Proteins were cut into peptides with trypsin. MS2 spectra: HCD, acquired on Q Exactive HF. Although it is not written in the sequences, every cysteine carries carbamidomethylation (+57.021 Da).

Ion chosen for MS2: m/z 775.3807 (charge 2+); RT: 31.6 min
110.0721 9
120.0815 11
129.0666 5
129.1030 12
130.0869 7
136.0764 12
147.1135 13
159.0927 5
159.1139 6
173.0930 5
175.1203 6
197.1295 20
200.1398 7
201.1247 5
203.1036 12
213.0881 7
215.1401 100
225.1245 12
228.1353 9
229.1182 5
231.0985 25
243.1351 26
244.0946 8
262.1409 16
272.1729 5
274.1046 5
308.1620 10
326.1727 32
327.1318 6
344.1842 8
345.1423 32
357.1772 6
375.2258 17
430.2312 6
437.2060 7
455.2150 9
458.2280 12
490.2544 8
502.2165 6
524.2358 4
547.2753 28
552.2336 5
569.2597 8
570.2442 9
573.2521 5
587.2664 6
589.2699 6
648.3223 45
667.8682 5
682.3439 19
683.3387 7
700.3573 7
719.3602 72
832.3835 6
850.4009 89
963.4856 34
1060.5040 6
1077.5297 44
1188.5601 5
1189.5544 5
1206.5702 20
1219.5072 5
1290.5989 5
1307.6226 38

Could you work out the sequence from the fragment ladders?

Precursor m/z 775.3807, charge 2+, neutral mass 1548.747 Da.

Here is the y series, read from the C-terminus and starting from water plus a proton (19.018):
y1 147.1135: +128.0957 = K
y2 262.1409: +115.0274 = D
y3 375.2258: +113.0849 = L/I
y4 490.2544: +115.0286 = D
y5 547.2753: +57.0209 = G
y6 648.3223: +101.0470 = T
y7 719.3602: +71.0379 = A
y8 850.4009: +131.0407 = M
y9 963.4856: +113.0847 = L/I
y10 1077.5297: +114.0441 = N
y11 1206.5702: +129.0405 = E
y12 1307.6226: +101.0524 = T
Subtracting the last y ion from MH+: 242.13 = a gap (could be E + L/I, or K + N, in either order)

b series, read from the N-terminus, beginning at a proton (1.007):
b2 243.1351: +242.1278 = a gap (could be E + L/I, or K + N, in either order)
b3 344.1842: +101.0491 = T
b5 587.2664: +243.0822 = a gap (could be D + Q, or E + N, or G + W, in either order)
b6 700.3573: +113.0909 = L/I
b? 1060.5040: +360.1467 = residues left unassigned

From these steps alone: [242.1278 Da]TENLMATGDLDK. Read L as L or I.

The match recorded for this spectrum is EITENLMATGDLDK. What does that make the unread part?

Gap 242.1278 -> EI (242.127)
Total: 1548.734 Da calculated, 1548.747 Da from the precursor.

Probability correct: 99%
Ions assigned:
215.1401 → a2
850.4009 → y8
719.3602 → y7
648.3223 → y6
1077.5297 → y10
1307.6226 → y12
963.4856 → y9
326.1727 → b3-H2O
345.1423 → int(TEN)
547.2753 → y5
243.1351 → b2
231.0985 → int(TE)
1206.5702 → y11
682.3439 → b6-H2O
375.2258 → y3
262.1409 → y2
147.1135 → y1
458.2280 → int(ITEN)
203.1036 → int(TE-CO)
225.1245 → b2-H2O
129.1030 → y1-H2O
228.1353 → int(NL)
455.2150 → b4-H2O
570.2442 → b5-NH3
244.0946 → int(EN)
569.2597 → b5-H2O
344.1842 → b3
490.2544 → y4
213.0881 → int(TE-H2O)
130.0869 → y1-NH3
200.1398 → int(NL-CO)
700.3573 → b6
587.2664 → b5
327.1318 → int(TEN-H2O)
1060.5040 → b10
357.1772 → int(ENL)
832.3835 → y8-H2O
173.0930 → int(AT)
201.1247 → int(DL-CO)
229.1182 → int(DL)
274.1046 → int(TGD)
1189.5544 → y11-NH3
1290.5989 → y12-NH3
1188.5601 → y11-H2O